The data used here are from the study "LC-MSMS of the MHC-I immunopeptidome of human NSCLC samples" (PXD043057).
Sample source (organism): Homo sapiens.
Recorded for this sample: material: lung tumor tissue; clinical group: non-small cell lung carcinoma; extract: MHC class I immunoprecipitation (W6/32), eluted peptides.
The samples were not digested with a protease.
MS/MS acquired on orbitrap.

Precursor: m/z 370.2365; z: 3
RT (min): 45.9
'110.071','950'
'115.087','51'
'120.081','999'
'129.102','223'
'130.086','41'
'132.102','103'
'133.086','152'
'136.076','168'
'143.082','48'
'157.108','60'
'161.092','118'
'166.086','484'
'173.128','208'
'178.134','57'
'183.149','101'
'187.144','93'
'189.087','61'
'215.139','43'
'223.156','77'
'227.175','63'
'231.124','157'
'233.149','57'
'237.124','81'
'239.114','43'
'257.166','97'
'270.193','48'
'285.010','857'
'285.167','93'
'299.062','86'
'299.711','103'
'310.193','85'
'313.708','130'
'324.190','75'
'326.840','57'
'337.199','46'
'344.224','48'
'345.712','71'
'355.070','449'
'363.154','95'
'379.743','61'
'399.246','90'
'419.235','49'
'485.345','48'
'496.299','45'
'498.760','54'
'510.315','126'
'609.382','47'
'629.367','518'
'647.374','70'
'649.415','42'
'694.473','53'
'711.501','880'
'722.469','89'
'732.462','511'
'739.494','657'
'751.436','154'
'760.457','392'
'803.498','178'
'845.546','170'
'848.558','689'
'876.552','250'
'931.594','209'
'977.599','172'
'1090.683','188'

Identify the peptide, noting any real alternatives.
RLRSLLHTL
Confidence: highly likely, 85%
Could also be: RTVRILHTL [less likely, 10%]

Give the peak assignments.
132.102: y1; 233.149: y2; 270.193: b2; 257.166: b4++; 313.708: b5++; 739.494: b6; 876.552: b7; 977.599: b8; 215.139: y2-H2O; 496.299: b4-NH3; 609.382: b5-NH3; 722.469: b6-NH3; 711.501: a6; 848.558: a7; 110.071: H immonium